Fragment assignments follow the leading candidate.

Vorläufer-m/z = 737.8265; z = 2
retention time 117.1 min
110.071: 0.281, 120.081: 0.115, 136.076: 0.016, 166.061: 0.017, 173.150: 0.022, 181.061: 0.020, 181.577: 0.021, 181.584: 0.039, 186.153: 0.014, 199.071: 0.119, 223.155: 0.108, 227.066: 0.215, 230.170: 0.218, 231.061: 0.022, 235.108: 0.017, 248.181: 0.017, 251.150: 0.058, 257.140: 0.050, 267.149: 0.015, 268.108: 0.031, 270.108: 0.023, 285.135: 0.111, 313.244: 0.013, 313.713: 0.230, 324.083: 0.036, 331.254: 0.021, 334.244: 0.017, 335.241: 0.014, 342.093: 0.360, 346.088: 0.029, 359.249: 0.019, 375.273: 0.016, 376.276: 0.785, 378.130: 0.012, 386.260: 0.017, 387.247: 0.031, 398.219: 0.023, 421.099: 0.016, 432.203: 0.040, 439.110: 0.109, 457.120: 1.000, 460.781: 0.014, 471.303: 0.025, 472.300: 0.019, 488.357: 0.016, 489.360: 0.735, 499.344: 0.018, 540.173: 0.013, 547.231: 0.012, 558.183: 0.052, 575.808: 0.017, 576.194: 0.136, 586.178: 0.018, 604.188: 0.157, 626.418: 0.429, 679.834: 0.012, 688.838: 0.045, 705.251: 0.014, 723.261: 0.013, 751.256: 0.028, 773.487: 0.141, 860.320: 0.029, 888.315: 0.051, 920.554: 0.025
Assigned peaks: imm(H) = 110.071 | imm(F) = 120.081 | internal-HI-CO = 223.155 | b2-H3PO4 = 227.066 | cleaved tag = 230.170 | internal-DD = 231.061 | internal-HI = 251.150 | internal-FH-CO = 257.140 | internal-FH = 285.135 | b3-H3PO4 = 342.093 | internal-DDD = 346.088 | y1-NH3 = 359.249 | y1 = 376.276 | internal-DDF = 378.130 | y4 2+ = 387.247 | internal-FHI = 398.219 | internal-FFH = 432.203 | b4-H3PO4 = 457.120 | y5 2+ = 460.781 | y2 = 489.360 | internal-DFFH = 547.231 | y7 2+ = 575.808 | b5-H3PO4 = 604.188 | y3 = 626.418 | p-H3PO4 2+ = 688.838 | b6-H3PO4 = 751.256 | y4 = 773.487 | b7-H3PO4 = 888.315 | y5 = 920.554
Putative IDs:
- [+42.0106]-S[+79.9663]DDDFFHIK[+229.1629] (99%)
Mods: acetylation on the N-terminus, phosphorylation on S1 and a TMT 6/10/11-plex tag on K9; Elemental formula: C61[13C]4H93N13[15N]O23P; Monoisotopic mass: 1473.6380 Da; Explained intensity: 81%; Bond coverage: 6 of 8; Organism: Plasmodium falciparum; Stretches of unproven order: S1-D2

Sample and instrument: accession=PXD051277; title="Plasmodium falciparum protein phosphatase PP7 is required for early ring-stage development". Biological source: Plasmodium falciparum 3D7. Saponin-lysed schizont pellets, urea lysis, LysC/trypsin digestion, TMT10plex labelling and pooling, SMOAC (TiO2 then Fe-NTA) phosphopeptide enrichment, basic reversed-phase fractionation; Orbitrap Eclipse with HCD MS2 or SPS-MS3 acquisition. The sample: strain: 3D7 DiCre PP7-HA:loxP; material: schizonts (saponin-lysed parasite pellet); medium: RPMI 1640 with Albumax II in human erythrocytes; extract: SMOAC phosphopeptide enrichment, basic reversed-phase fractionation; tmt channels: vehicle (DMSO) vs rapamycin-induced PP7 disruption, 5 each; fraction: fraction 4. Enzyme: trypsin. Instrument: Orbitrap Eclipse; fragmentation: HCD.